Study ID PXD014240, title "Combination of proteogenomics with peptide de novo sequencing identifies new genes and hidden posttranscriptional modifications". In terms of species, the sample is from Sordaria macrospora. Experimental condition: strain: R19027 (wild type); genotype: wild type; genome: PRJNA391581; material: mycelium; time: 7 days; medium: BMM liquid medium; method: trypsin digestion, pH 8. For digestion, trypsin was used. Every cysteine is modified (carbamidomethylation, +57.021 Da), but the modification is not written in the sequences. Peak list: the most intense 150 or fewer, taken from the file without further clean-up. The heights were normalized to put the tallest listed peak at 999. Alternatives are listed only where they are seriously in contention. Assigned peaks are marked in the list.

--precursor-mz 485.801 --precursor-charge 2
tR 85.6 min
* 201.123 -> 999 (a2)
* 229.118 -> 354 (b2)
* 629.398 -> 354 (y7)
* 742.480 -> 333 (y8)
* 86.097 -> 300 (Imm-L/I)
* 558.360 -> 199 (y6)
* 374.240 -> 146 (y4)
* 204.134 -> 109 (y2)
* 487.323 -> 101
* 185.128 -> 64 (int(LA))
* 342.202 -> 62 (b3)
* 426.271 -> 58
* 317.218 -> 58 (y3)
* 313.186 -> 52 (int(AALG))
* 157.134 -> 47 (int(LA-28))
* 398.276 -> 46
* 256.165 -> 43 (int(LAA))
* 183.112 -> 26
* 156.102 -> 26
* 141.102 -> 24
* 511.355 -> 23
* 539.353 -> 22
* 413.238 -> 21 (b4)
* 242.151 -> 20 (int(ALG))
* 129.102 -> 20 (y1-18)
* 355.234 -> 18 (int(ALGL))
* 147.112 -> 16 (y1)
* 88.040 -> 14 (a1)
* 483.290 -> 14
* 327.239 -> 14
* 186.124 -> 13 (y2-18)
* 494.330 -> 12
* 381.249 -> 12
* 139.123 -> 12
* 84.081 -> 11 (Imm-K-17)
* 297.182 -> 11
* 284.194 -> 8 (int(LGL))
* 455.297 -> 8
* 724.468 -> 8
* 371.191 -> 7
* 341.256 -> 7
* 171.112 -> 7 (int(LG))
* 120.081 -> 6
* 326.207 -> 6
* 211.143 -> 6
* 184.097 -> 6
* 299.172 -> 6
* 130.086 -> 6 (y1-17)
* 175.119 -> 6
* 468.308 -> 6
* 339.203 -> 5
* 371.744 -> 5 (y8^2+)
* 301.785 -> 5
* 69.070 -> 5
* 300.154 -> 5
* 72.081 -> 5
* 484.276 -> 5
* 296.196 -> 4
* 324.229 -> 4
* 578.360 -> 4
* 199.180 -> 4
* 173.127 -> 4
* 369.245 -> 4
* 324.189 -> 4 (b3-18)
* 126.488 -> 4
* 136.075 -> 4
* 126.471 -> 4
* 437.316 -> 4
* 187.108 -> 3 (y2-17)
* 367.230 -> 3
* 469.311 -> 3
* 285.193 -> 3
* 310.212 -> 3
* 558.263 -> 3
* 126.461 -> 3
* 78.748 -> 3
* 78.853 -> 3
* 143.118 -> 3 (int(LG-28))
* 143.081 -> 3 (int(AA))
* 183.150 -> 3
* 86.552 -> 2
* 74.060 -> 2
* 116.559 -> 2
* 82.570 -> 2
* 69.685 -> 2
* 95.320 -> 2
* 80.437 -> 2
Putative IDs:
1) DILAALGLGK 99%
Mods: none; Chemical formula: C44H79N11O13; Explained intensity: 85%; Bonds covered: 7 of 9; Protein match: Uncharacterized protein (SMACR_03665, A0A8S8ZZV3); Precursor neutral mass: 969.587 Da; Stretches of unproven order: D1-I2, A5-L6